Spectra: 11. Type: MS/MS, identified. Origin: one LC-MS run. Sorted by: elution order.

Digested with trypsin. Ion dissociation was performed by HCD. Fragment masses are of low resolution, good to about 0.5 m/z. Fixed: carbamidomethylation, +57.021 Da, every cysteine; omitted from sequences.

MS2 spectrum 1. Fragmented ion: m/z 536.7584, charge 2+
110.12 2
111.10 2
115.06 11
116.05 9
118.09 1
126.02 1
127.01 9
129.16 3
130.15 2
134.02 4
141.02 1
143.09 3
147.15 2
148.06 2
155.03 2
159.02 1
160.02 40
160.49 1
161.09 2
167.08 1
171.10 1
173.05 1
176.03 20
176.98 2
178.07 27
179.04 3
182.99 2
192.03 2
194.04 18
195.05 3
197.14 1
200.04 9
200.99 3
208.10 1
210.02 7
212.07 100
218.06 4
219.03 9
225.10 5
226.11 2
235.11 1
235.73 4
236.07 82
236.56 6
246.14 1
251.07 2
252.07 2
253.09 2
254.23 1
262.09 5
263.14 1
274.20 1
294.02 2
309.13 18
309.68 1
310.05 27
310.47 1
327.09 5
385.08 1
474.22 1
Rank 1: SHCIAEIDK
P(correct): 0.90
Chemical formula: C44H73N13O16S
Error: +0.3 ppm
Explained intensity: 3%
Identified fragments: 262.09: y2, 225.10: b2, 129.16: y1-H2O, 147.15: y1

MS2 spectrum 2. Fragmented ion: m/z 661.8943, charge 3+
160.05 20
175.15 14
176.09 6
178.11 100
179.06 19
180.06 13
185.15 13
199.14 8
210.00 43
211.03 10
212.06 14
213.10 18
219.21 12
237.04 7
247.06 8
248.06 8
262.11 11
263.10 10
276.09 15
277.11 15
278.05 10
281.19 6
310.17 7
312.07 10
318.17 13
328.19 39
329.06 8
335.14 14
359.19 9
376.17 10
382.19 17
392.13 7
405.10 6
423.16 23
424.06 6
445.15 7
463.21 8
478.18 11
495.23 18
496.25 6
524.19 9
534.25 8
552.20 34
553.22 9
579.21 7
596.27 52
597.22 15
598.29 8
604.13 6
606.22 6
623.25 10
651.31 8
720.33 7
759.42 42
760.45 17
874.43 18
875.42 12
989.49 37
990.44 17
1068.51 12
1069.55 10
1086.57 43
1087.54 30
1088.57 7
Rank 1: CDM[+15.9949]EVSCPDDYTCCR
P(correct): 0.99
Chemical formula: C74H114N22O32S5
Error: +1.9 ppm
Explained intensity: 49%
Identified fragments: 596.27: y4, 1086.57: y8, 759.42: y5, 989.49: y7, 552.20: b4, 1087.54: y8 isotope, 423.16: b3, 495.23: y3, 874.43: y6, 760.45: y5 isotope, 990.44: y7 isotope, 276.09: b2, 597.22: y4 isotope, 335.14: y2, 175.15: y1, 318.17: y2-NH3, 875.42: y6 isotope, 478.18: y3-NH3, 623.25: a5, 524.19: a4, 553.22: b4 isotope, 651.31: b5, 534.25: b4-H2O, 579.21: y4-NH3, 720.33: b6-H2O, 405.10: b3-H2O, 424.06: b3 isotope, 496.25: y3 isotope

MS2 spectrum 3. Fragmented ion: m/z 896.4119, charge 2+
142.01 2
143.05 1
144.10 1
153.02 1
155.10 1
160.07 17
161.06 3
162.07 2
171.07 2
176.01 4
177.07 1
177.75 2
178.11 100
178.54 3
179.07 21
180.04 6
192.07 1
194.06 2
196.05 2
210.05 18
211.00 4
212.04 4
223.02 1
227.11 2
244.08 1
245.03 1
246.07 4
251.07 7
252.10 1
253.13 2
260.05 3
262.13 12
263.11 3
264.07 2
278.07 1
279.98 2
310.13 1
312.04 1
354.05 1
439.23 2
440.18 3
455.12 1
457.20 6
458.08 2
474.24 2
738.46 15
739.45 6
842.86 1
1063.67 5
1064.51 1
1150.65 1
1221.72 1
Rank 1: GGPETEASPLDPHAEER
P(correct): 0.90
Chemical formula: C74H114N22O30
Error: +1.2 ppm
Explained intensity: 10%
Identified fragments: 738.46: y6, 739.45: y6 isotope, 1063.67: y9, 194.06: b3-H2O, 1064.51: y9 isotope

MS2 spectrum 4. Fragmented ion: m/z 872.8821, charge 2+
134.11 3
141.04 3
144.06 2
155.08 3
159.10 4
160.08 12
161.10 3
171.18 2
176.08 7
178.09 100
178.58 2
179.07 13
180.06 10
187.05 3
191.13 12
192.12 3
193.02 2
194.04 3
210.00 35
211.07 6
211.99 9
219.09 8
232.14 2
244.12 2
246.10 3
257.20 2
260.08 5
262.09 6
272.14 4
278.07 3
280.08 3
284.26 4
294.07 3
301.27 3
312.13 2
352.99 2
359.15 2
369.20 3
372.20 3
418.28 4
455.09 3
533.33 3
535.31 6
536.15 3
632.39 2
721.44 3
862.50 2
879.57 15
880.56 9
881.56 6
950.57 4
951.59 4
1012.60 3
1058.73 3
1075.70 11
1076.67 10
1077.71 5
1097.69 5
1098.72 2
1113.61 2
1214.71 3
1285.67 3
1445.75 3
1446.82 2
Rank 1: LWCATTSNYDDDRK
P(correct): 0.90
Chemical formula: C73H109N21O27S
Error: -1.5 ppm
Explained intensity: 8%
Identified fragments: 272.14: a2, 418.28: y3, 159.10: Imm-W, 1285.67: y11, 533.33: y4, 1445.75: y12, 1214.71: y10, 1012.60: y8, 632.39: b5, 1446.82: y12 isotope, 1113.61: y9

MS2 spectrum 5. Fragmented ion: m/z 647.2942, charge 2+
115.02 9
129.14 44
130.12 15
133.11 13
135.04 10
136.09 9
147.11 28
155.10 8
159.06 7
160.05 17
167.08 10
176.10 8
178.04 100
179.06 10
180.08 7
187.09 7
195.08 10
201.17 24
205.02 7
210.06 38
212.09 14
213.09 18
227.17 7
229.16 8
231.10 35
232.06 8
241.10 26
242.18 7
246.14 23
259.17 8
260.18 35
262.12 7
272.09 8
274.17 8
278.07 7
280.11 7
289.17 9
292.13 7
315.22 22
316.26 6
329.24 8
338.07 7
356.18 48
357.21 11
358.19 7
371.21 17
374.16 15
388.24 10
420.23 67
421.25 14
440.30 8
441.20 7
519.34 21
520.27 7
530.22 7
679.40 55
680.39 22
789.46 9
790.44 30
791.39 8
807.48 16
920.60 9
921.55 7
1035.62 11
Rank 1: EEDLQCVCLK
P(correct): 0.99
Chemical formula: C52H88N14O20S2
Error: -0.2 ppm
Explained intensity: 49%
Identified fragments: 420.23: y3, 679.40: y5, 356.18: b3-H2O, 129.14: y1-H2O, 260.18: y2, 231.10: a2, 790.44: y6-NH3, 147.11: y1, 241.10: b2-H2O, 680.39: y5 isotope, 519.34: y4, 807.48: y6, 374.16: b3, 421.25: y3 isotope, 1035.62: y8, 357.21: b3-H2O isotope, 789.46: y6-H2O, 920.60: y7, 791.39: y6-NH3 isotope, 259.17: b2, 520.27: y4 isotope

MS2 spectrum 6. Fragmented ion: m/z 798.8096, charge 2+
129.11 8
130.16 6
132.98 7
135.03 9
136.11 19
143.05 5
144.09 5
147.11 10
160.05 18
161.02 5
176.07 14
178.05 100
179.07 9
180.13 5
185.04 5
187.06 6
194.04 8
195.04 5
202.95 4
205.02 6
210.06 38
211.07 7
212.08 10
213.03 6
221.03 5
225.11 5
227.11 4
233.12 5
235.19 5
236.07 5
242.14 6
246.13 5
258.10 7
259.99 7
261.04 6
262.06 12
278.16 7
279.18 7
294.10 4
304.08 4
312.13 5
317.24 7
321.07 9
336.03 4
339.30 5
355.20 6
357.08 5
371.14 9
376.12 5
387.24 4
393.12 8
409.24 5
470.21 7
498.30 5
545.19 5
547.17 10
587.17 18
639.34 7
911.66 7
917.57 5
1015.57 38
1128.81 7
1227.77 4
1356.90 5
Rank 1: CCSDYGTFCEAVK
P(correct): 0.90
Chemical formula: C65H97N17O24S3
Error: -0.5 ppm
Explained intensity: 11%
Identified fragments: 136.11: Imm-Y, 147.11: y1, 321.07: b2, 129.11: y1-H2O, 132.98: a1, 317.24: y3, 246.13: y2

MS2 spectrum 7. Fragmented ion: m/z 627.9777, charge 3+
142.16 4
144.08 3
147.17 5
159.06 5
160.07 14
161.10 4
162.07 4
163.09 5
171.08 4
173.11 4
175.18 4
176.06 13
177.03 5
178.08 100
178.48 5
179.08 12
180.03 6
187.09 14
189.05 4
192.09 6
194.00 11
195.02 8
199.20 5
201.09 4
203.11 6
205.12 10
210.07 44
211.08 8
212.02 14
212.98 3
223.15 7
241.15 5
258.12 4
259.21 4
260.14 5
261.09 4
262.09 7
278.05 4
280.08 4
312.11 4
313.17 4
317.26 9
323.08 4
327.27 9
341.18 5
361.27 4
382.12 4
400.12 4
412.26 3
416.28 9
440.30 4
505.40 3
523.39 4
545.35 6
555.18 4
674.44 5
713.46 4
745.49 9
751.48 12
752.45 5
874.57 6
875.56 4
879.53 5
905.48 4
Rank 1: HLQGSLDAGEEAEEVGLK
P(correct): 0.99
Chemical formula: C79H128N22O31
Error: -0.2 ppm
Explained intensity: 18%
Identified fragments: 751.48: b7, 416.28: y4, 745.49: y7, 317.26: y3, 223.15: a2, 545.35: y5, 874.57: y8, 260.14: y2, 674.44: y6, 147.17: y1, 879.53: b9, 440.30: b9²⁺, 361.27: b3-H2O, 875.56: y8 isotope, 523.39: b5

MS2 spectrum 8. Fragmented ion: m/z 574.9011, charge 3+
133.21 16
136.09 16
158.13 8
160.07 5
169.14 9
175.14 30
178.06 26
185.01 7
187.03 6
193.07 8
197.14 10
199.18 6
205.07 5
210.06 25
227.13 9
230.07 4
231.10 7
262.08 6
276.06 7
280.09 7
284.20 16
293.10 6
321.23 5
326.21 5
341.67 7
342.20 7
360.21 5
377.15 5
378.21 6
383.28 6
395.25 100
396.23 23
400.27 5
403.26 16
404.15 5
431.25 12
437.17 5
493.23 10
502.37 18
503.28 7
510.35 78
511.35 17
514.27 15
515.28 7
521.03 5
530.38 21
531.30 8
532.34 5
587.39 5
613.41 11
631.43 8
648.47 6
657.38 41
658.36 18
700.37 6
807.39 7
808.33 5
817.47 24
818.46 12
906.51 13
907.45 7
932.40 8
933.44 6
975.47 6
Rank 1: VPEGFTCDCFDGYR
P(correct): 0.99
Chemical formula: C74H103N19O25S2
Error: +0.0 ppm
Explained intensity: 59%
Identified fragments: 395.25: y3, 510.35: y4, 657.38: y5, 175.14: y1, 817.47: y6, 530.38: b5, 502.37: a5, 658.36: y5 isotope, 511.35: y4 isotope, 136.09: Imm-Y, 906.51: b8, 818.46: y6 isotope, 613.41: b6-H2O, 493.23: y4-NH3, 197.14: b2, 169.14: a2, 932.40: y7, 531.30: b5 isotope, 158.13: y1-NH3, 631.43: b6, 907.45: b8 isotope, 383.28: b4, 933.44: y7 isotope, 326.21: b3, 321.23: y2-NH3

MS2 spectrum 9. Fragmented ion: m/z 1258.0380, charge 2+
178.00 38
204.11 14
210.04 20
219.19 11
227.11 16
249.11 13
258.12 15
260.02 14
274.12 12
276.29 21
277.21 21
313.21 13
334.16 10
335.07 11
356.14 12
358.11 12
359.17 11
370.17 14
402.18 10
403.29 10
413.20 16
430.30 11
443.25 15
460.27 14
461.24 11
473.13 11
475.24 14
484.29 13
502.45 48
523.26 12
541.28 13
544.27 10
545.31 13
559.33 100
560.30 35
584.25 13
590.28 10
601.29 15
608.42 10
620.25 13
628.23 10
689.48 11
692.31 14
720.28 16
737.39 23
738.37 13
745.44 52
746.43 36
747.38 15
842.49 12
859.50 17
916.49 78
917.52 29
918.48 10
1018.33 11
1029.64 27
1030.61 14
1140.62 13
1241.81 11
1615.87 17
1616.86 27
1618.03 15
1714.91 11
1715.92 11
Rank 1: FEGSGCVVCNTM[+15.9949]QLGNWGPEEK
P(correct): 0.90
Chemical formula: C105H159N29O37S3
Error: +0.0 ppm
Explained intensity: 49%
Identified fragments: 559.33: y5, 916.49: y8, 745.44: y6, 502.45: y4, 560.30: y5 isotope, 917.52: y8 isotope, 1029.64: y9, 737.39: b7, 277.21: b2, 276.29: y2, 859.50: y7, 460.27: b5-H2O, 1030.61: y9 isotope, 249.11: a2, 620.25: b6-H2O, 738.37: b7 isotope, 541.28: y5-H2O, 484.29: y4-H2O, 1140.62: y10-NH3, 842.49: y7-NH3, 334.16: b3

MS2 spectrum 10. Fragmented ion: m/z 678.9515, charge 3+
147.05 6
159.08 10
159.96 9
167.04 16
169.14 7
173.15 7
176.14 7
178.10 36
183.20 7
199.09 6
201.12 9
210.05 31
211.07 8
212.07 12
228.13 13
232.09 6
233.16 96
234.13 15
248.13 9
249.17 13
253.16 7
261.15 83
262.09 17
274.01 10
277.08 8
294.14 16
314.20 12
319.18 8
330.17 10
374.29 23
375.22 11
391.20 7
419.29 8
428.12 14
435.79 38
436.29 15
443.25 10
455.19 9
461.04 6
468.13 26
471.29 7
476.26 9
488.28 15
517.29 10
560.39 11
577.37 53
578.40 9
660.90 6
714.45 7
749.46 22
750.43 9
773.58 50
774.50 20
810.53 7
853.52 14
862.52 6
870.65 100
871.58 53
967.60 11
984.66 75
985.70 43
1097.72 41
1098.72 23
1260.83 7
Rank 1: TADEGMGSSCPATEEHLDK
P(correct): 0.90
Chemical formula: C80H127N23O35S2
Error: +1.0 ppm
Explained intensity: 11%
Identified fragments: 577.37: a6 or y16-H2O³⁺, 749.46: b8, 436.29: y7²⁺, 853.52: y7-H2O, 967.60: y18²⁺, 750.43: b8 isotope, 173.15: b2, 147.05: y1

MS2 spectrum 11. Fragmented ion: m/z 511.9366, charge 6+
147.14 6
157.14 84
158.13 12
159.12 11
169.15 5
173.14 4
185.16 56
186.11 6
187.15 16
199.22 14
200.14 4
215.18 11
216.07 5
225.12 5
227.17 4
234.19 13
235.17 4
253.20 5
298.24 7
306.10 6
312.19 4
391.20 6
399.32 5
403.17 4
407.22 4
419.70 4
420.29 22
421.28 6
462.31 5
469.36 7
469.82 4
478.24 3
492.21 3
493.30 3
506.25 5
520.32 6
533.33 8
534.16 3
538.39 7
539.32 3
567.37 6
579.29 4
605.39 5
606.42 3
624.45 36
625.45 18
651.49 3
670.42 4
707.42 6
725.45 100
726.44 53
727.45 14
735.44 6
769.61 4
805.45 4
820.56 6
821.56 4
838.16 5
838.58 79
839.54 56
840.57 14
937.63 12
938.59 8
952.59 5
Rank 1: LLSHSLLVTLACHHPSDFTPAVHASLDK
P(correct): 0.90
Chemical formula: C137H216N38O40S
Error: +0.1 ppm
Explained intensity: 10%
Identified fragments: 199.22: a2, 937.63: y9, 533.33: y5, 938.59: y9 isotope, 538.39: b5, 147.14: y1, 462.31: y4, 769.61: y7, 227.17: b2, 670.42: y6, 651.49: b6, 539.32: b5 isotope, 534.16: y5 isotope